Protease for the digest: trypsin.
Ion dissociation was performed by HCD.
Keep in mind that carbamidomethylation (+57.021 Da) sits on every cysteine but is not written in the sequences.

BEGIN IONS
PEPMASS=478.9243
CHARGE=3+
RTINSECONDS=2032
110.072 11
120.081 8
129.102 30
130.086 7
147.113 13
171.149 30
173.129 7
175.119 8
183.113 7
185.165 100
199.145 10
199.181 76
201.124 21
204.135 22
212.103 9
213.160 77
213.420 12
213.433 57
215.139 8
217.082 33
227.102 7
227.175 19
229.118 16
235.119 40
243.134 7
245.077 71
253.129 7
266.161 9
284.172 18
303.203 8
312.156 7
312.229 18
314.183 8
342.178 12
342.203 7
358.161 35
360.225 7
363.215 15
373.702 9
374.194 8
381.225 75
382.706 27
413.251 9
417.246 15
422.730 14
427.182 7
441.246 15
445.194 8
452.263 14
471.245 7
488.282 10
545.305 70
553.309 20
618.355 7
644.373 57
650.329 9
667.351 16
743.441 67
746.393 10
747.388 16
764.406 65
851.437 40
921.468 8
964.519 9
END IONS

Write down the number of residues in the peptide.
It contains 13 residues.

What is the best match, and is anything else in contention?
{"LLDELSPNTAPHK": 0.99}

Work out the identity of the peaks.
147.113 = y1, 284.172 = y2, 381.225 = y3, 452.263 = y4, 553.309 = y5, 667.351 = y6, 764.406 = y7, 382.706 = y7^2+, 851.437 = y8, 964.519 = y9, 227.175 = b2, 342.203 = b3, 471.245 = b4, 129.102 = y1-H2O, 130.086 = y1-NH3, 266.161 = y2-H2O, 363.215 = y3-H2O, 650.329 = y6-NH3, 746.393 = y7-H2O, 373.702 = y7-H2O^2+, 374.194 = y7-NH3^2+, 199.181 = a2, 358.161 = int(LDE), 445.194 = int(DELS), 110.072 = immonium H
Probable co-eluting peptide: LVVVGAGGVGK (2+), giving 204.135 = y2, 213.160 = b2, 303.203 = y3, 312.229 = b3, 360.225 = y4, 417.246 = y5, 488.282 = y6, 545.305 = y7, 644.373 = y8, 743.441 = y9